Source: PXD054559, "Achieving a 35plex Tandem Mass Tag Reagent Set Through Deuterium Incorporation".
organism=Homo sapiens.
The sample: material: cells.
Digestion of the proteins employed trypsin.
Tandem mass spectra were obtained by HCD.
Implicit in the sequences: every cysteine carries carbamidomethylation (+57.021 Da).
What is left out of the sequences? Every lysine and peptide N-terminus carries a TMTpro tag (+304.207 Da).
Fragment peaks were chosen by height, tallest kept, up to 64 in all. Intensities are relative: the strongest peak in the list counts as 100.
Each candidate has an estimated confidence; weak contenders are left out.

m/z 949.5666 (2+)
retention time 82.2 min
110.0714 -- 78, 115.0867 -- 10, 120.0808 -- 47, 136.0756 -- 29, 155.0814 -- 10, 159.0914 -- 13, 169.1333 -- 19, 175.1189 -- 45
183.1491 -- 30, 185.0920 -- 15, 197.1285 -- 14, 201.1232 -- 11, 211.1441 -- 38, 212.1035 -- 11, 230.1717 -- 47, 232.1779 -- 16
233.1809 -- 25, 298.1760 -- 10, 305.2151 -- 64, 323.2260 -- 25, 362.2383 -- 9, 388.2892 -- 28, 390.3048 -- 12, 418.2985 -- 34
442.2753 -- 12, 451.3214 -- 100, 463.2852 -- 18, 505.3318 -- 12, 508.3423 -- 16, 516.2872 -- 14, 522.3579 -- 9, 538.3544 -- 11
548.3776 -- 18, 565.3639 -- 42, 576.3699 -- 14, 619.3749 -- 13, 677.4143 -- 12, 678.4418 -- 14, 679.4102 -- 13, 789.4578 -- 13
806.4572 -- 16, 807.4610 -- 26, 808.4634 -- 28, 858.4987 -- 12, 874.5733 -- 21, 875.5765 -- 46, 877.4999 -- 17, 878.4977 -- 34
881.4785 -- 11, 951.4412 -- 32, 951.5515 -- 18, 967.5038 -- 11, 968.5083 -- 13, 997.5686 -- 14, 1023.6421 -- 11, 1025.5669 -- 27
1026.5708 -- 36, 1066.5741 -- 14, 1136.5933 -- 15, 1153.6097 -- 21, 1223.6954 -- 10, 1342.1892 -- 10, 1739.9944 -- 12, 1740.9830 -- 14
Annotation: 451.3214 y1, 508.3423 y2, 565.3639 y3, 678.4418 y4, 874.5733 y6, 362.2383 b1, 463.2852 b2, 576.3699 b3, 677.4143 b4, 806.4572 b5, 877.4999 b6, 548.3776 a3, 120.0808 immonium F, 305.2151 cleaved tag
Potential peptides:
1. GTLTEAFPVLGGK 99%
Calculated mass: 1897.1170 Da | Error: +0.9 ppm | Matched intensity: 28% | Backbone bonds with an ion: 11 of 12 | Protein's organism: Homo sapiens | Observed mass: 1897.119 Da | Stretches of unproven order: P8-V9